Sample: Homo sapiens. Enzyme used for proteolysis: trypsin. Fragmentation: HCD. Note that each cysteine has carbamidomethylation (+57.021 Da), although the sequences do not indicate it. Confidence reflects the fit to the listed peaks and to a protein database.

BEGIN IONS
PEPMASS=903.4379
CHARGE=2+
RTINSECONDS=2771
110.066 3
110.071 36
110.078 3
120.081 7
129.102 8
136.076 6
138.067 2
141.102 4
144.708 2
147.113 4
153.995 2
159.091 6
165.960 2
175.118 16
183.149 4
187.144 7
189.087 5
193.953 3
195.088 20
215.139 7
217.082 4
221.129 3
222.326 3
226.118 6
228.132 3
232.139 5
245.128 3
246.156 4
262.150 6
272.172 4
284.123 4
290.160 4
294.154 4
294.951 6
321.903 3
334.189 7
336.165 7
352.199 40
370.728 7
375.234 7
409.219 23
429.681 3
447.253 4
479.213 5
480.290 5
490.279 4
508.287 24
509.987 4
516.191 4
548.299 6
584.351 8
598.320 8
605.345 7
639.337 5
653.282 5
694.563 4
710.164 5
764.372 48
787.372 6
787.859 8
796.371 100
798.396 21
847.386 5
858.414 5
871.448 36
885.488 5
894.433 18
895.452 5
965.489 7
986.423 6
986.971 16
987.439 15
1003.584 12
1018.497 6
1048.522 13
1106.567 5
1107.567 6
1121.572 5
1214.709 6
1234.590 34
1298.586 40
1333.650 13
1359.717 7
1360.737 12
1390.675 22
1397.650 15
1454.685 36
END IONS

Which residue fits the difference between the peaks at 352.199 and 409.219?
The two peaks differ by 57.020; this matches glycine (G), residue mass 57.021.

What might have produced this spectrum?
TIHGVGEM[Oxidation]MTQMVLSR [highly likely, 95%]

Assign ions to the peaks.
175.12 (y1) | 262.15 (y2) | 375.23 (y3) | 605.35 (y5) | 965.49 (y8) | 1298.59 (y11) | 1397.65 (y12) | 1454.69 (y13) | 796.37 (y14^2+) | 215.14 (b2) | 352.20 (b3) | 409.22 (b4) | 508.29 (b5) | 1048.52 (y9-64) | 1234.59 (y11-64) | 1333.65 (y12-64) | 1390.68 (y13-64) | 764.37 (y14-64^2+) | 787.37 (y14-18^2+) | 787.86 (y14-17^2+) | 334.19 (b3-18) | 490.28 (b5-18) | 187.14 (a2) | 480.29 (a5) | 894.43 (precursor-18^2+) | 195.09 (int. HG) | 294.15 (int. HGV) | 110.07 (immonium H)

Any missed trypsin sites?
No site was missed.

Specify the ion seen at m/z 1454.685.
For m/z 1454.685, the assignment is y13: the last 13 residues (GVGEMMTQMVLSR), charge 1+.